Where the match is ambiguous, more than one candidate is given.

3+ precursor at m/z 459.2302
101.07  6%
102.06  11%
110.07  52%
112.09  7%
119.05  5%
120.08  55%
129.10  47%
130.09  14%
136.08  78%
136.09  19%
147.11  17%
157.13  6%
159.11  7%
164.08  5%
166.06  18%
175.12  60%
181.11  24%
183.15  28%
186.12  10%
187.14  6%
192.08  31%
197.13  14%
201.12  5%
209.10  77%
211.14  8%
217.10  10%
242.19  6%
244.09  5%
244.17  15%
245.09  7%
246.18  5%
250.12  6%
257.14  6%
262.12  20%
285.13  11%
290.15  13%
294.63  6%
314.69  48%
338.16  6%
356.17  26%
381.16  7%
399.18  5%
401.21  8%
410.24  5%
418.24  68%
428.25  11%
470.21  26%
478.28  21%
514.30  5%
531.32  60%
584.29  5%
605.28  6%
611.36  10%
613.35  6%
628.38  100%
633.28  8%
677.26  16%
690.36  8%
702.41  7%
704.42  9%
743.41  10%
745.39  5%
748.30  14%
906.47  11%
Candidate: AHFNYDPLKDR 99%
PTMs: none; Theoretical neutral mass: 1374.6680 Da; Error: +0.5 ppm; Cleavages seen: 9 of 10; Observed mass: 1374.669 Da
What each peak is:
101.07  6% = n/a
102.06  11% = n/a
110.07  52% = imm(H)
112.09  7% = imm(R-NH3)
119.05  5% = n/a
120.08  55% = imm(F)
129.10  47% = n/a
130.09  14% = n/a
136.08  78% = imm(Y)
136.09  19% = n/a
147.11  17% = n/a
157.13  6% = n/a
159.11  7% = n/a
164.08  5% = n/a
166.06  18% = n/a
175.12  60% = y1
181.11  24% = a2
183.15  28% = int(PL-CO)
186.12  10% = n/a
187.14  6% = n/a
192.08  31% = n/a
197.13  14% = n/a
201.12  5% = n/a
209.10  77% = b2
211.14  8% = int(PL)
217.10  10% = n/a
242.19  6% = int(LK)
244.09  5% = n/a
244.17  15% = n/a
245.09  7% = n/a
246.18  5% = n/a
250.12  6% = n/a
257.14  6% = int(HF-CO)
262.12  20% = int(FN)
285.13  11% = int(HF)
290.15  13% = y2
294.63  6% = n/a
314.69  48% = y5 2+
338.16  6% = b3-H2O
356.17  26% = b3
381.16  7% = n/a
399.18  5% = int(HFN)
401.21  8% = y3-NH3
410.24  5% = n/a
418.24  68% = y3
428.25  11% = n/a
470.21  26% = b4
478.28  21% = n/a
514.30  5% = y4-NH3
531.32  60% = y4
584.29  5% = y9 2+
605.28  6% = a5
611.36  10% = y5-NH3
613.35  6% = n/a
628.38  100% = y5
633.28  8% = b5
677.26  16% = n/a
690.36  8% = n/a
702.41  7% = n/a
704.42  9% = n/a
743.41  10% = y6
745.39  5% = n/a
748.30  14% = b6
906.47  11% = y7

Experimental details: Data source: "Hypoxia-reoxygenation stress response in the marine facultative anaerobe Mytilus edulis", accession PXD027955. Biological source: Mytilus edulis. Sample conditions: material: digestive gland mitochondria; extract: phosphoprotein enrichment; treatment: hypoxia-reoxygenation (10 min anoxia, 15 min reoxygenation). The proteins had been digested by trypsin. Run on Q Exactive.